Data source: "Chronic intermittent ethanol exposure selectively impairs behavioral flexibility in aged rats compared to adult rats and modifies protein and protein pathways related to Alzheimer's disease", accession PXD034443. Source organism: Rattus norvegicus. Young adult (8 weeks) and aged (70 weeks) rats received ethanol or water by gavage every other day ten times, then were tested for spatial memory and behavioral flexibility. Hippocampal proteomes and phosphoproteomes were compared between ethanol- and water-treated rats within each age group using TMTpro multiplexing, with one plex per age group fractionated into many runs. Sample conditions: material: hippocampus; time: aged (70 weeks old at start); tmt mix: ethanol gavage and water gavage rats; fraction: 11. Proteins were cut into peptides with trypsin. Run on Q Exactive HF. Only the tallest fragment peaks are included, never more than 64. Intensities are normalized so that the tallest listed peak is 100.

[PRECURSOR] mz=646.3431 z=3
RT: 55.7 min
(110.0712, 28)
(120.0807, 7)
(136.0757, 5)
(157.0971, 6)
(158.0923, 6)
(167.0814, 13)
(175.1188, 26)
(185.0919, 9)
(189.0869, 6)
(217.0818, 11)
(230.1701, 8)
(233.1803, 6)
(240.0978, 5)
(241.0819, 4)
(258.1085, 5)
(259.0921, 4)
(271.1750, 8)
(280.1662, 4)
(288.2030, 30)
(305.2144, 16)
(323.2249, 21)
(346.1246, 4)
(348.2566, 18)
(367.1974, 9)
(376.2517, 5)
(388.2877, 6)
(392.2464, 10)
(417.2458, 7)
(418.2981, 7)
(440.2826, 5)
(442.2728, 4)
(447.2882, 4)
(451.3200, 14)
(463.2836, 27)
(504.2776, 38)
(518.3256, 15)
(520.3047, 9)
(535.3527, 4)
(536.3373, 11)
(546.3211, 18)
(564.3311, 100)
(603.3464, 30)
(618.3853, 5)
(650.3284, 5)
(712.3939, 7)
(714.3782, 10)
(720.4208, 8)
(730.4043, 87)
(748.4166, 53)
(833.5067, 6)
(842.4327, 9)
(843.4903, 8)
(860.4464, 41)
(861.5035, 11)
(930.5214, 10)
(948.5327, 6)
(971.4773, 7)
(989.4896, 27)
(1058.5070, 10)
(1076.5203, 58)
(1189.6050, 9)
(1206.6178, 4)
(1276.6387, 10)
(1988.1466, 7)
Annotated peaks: 175.1188 (y1), 288.2030 (y2), 417.2458 (y3), 504.2776 (y4), 603.3464 (y5), 860.4464 (y7), 989.4896 (y8), 1076.5203 (y9), 1189.6050 (y10), 1276.6387 (y11), 392.2464 (b1), 463.2836 (b2), 564.3311 (b3), 748.4166 (b5), 861.5035 (b6), 948.5327 (b7), 1206.6178 (b9), 158.0923 (y1-NH3), 271.1750 (y2-NH3), 714.3782 (y6-NH3), 842.4327 (y7-H2O), 971.4773 (y8-H2O), 1058.5070 (y9-H2O), 546.3211 (b3-H2O), 730.4043 (b5-H2O), 843.4903 (b6-H2O), 930.5214 (b7-H2O), 536.3373 (a3), 720.4208 (a5), 833.5067 (a6), 157.0971 (int PS-CO), 167.0814 (int PS-H2O), 185.0919 (int PS), 189.0869 (int SE-CO), 217.0818 (int SE), 240.0978 (int EQ-H2O), 241.0819 (int EE-H2O), 258.1085 (int EQ), 259.0921 (int EE), 346.1246 (int SEE), 305.2144 (whole tag)
First choice: (+304.21)-SATPSLSEEQVSELR, 99%
PTMs: a TMTpro tag on the N-terminus; Error: +0.0 ppm; Species: Rattus norvegicus; Observed mass: 1936.007 Da